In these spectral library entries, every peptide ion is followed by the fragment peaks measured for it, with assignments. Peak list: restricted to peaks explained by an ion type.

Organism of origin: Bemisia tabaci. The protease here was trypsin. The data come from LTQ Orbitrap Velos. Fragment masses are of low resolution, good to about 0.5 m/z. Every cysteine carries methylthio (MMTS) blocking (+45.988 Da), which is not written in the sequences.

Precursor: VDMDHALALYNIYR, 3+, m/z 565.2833
<peaks>
1. 283.37 [999] (y4^2)
2. 461.19 [857] (b4)
3. 728.35 [829] (y5)
4. 740.39 [857] (y12^2)
5. 853.34 [435] (b8)
6. 966.35 [416] (b9)
</peaks>
How sure: firm